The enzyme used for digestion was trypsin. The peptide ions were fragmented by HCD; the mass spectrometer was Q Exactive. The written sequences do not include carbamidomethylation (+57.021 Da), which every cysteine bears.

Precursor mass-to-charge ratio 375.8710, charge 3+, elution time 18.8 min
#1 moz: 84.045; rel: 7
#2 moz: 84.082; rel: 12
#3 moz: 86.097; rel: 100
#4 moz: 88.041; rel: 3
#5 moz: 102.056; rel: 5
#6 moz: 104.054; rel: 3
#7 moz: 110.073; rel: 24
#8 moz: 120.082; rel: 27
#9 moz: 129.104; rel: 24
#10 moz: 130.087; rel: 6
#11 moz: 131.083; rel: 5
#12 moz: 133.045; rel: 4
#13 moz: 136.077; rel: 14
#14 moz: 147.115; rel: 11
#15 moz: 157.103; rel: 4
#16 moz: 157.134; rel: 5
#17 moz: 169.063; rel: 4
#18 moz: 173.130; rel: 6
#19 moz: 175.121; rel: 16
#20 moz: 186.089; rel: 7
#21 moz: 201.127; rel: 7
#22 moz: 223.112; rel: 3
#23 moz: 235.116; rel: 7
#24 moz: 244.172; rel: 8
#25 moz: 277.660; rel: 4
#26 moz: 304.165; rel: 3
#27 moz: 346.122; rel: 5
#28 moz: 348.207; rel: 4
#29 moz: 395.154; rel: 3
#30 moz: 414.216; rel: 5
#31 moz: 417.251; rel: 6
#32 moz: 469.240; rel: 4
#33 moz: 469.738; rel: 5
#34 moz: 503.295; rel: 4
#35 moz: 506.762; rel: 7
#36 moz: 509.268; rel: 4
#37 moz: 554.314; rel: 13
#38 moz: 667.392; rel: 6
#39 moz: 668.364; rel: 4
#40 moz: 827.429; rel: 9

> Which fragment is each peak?
84.05  imm. E-H2O
86.10  imm. L/I
102.06  imm. E
110.07  imm. H
133.05  imm. C(cam)
175.12  y1
186.09  int GQ
277.66  y4^2+
304.17  y2
346.12  int GQC
414.22  y6^2+
417.25  y3
469.24  y7-H2O^2+
469.74  y7-NH3^2+
506.76  y8^2+
554.31  y4
667.39  y5
827.43  y6

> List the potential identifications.
IGQCIHIER (high)

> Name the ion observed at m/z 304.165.
The peak at m/z 304.165 belongs to y2, i.e. the last 2 residues (ER), charge 1+.

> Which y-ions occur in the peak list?
y1, y2, y3, y4, y5, y6 and y8.

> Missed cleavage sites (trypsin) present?
Zero.